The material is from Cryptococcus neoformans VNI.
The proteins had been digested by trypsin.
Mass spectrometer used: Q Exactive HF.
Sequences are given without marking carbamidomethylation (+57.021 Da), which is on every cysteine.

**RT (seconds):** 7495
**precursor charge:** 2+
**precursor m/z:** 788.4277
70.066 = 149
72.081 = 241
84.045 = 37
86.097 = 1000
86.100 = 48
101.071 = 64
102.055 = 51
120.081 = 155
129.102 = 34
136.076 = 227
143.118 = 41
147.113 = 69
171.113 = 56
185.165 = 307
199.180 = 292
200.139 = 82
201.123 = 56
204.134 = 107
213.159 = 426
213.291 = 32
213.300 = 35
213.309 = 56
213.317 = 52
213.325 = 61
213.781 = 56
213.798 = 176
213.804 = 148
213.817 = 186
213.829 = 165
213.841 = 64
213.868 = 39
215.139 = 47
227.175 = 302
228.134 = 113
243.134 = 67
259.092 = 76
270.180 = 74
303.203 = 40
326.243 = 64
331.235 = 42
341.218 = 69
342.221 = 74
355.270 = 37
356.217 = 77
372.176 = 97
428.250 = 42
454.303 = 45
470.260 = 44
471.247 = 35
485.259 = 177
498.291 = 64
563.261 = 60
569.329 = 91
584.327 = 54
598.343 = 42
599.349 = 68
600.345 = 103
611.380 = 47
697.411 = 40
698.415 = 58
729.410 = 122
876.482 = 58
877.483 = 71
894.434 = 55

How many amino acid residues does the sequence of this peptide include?
A total of 15 residues.

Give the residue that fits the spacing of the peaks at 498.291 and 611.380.
Gap of 113.089 observed, consistent with residue mass 113.084 for leucine or isoleucine (L/I).

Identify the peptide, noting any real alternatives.
* IVGLDLAPIFADM[+15.9949]GK 0.99

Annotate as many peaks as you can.
ion	m/z
immonium L/I	86.097
b2	213.159
a2	185.165
immonium V	72.081
immonium F	120.081
immonium P	70.066
y2	204.134
b3	270.180
y1	147.113
b5	498.291
y8	894.434
b6	611.380
y1-H2O	129.102
Probably co-isolated: ILEELVFPSEIVGK/2 at m/z 786.95, with b2 227.175, y3 303.203, b3 356.217, b4 485.259, b5 598.343, b6 697.411, y7 729.410, y8 876.482